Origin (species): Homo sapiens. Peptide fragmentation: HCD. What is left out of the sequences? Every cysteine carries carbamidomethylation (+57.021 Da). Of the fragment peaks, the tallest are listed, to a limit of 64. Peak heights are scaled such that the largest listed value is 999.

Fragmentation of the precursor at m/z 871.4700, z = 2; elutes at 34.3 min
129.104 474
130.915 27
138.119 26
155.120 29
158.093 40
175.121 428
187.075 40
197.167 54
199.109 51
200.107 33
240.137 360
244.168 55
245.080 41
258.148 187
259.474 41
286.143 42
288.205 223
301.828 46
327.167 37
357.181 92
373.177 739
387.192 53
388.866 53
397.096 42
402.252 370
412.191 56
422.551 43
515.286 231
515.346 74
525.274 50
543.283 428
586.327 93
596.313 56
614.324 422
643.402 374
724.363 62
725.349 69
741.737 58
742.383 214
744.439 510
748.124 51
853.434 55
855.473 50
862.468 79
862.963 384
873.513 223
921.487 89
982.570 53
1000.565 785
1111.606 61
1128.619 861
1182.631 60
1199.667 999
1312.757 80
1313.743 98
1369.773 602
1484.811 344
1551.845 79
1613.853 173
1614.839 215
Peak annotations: y1-NH3+ at 158.093, y1+ at 175.121, int(AQ) at 200.107, b2-H2O+ at 240.137, int(ED) at 245.080, b2+ at 258.148, int(DGL) at 286.143, y2+ at 288.205, int(DGLA) at 357.181, b3+ at 373.177, y3+ at 402.252, b4-H2O+ at 412.191, a5+ at 515.286, b5-H2O+ at 525.274, b5+ at 543.283, a6+ at 586.327, b6-H2O+ at 596.313, b6+ at 614.324, y5+ at 643.402, b7-NH3+ at 725.349, b7+ at 742.383, y6+ at 744.439, y7-NH3+ at 855.473, precursor-H2O++ at 862.468, precursor-NH3++ at 862.963, y8+ at 1000.565, y9-NH3+ at 1111.606, y9+ at 1128.619, y10-NH3+ at 1182.631, y10+ at 1199.667, y11+ at 1312.757, y12+ at 1369.773, y13+ at 1484.811, y14+ at 1613.853
Interpretation: KEDGLAQQQTQLNLR (confidence 0.99)
Formula: C72H124N24O26 | Precursor error: +7.8 ppm | Cleavages seen: 12 of 14